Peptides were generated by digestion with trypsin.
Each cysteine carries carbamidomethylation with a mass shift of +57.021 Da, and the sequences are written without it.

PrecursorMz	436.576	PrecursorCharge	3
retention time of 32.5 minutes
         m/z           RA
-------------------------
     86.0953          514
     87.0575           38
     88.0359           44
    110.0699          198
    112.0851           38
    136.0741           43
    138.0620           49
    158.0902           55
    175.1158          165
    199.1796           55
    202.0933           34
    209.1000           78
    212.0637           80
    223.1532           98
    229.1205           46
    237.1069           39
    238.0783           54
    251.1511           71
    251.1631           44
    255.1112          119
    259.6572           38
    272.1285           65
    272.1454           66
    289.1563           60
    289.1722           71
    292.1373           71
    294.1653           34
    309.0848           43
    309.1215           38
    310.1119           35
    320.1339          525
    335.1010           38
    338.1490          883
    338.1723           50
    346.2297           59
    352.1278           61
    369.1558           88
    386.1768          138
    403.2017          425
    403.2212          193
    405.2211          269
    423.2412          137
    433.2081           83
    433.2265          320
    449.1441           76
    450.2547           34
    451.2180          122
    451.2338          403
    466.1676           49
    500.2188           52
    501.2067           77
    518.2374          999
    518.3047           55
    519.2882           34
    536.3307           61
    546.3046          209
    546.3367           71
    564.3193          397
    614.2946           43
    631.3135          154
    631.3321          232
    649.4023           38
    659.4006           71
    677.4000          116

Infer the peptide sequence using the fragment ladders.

Neutral precursor mass: 1306.706 Da, from m/z 436.576 at charge 3+.

We read the y series from the C-terminus, starting from water plus a proton (19.018):
y1 175.1158: +156.0980 = R
y2 289.1563: +114.0405 = N
y3 403.2017: +114.0454 = N
y4 518.2374: +115.0357 = D
y5 631.3135: +113.0761 = L/I
Delta mass, final y ion to intact peptide (MH+): 676.40 = residues left unassigned

Starting from a proton (1.007), the b series reads from the N-terminus:
b? 338.1490: +337.1417 = residues left unassigned
b? 451.2338: +113.0848 = L/I
b? 564.3193: +113.0855 = L/I
b? 677.4000: +113.0807 = L/I

So far the sequence reads (337.1417 Da)LLLLDNNR, with masses in place of the unread parts. Any L could be I.

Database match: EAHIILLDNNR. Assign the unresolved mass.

EAH weighs 337.139, for the gap of 337.1417.
The peptide's calculated mass is 1306.699 Da.

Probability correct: 99%
Assigned peaks:
86.0953,imm L/I
87.0575,imm N
110.0699,imm H
112.0851,imm R-NH3
158.0902,y_1-NH3
175.1158,y_1
209.1000,AH internal
223.1532,HI-CO internal
229.1205,LD internal
251.1511,HI internal
272.1285,y_2-NH3
289.1563,y_2
320.1339,b_3-H2O
338.1490,b_3
386.1768,y_3-NH3
403.2017,y_3
423.2412,a_4
433.2265,b_4-H2O
451.2338,b_4
500.2188,y_4-H2O
501.2067,y_4-NH3
518.2374,y_4
546.3046,b_5-H2O
564.3193,b_5
614.2946,y_5-NH3
631.3135,y_5
649.4023,a_6
659.4006,b_6-H2O
677.4000,b_6